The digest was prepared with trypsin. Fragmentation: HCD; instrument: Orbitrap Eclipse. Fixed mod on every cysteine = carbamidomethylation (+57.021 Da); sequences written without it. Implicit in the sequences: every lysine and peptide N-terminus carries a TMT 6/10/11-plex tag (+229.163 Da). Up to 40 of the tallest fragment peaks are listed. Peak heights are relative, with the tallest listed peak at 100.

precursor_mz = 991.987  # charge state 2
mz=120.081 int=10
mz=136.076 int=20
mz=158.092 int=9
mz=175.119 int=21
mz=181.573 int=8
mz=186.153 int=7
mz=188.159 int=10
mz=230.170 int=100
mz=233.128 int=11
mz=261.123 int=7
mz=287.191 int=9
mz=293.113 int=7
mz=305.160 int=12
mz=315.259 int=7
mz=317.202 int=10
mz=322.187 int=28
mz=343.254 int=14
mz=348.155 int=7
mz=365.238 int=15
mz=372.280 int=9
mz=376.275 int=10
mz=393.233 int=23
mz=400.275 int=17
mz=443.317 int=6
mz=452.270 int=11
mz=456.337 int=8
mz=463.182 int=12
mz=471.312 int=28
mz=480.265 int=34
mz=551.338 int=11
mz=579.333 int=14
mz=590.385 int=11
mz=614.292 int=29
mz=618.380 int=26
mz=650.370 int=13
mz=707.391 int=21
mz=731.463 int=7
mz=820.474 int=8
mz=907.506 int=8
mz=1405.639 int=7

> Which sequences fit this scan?
YSVAGLSPYSDYEFR (99%)

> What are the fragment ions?
- 120.081: imm. F
- 136.076: imm. Y
- 158.092: y(1)-NH3
- 175.119: y(1)
- 230.170: whole tag
- 233.128: int. PY-CO
- 261.123: int. PY
- 293.113: int. YE
- 305.160: y(2)-NH3
- 322.187: y(2)
- 348.155: int. SPY
- 365.238: a(1)
- 393.233: b(1)
- 452.270: a(2)
- 463.182: int. PYSD
- 480.265: b(2)
- 551.338: a(3)
- 579.333: b(3)
- 614.292: y(4)
- 650.370: b(4)
- 707.391: b(5)
- 820.474: b(6)
- 907.506: b(7)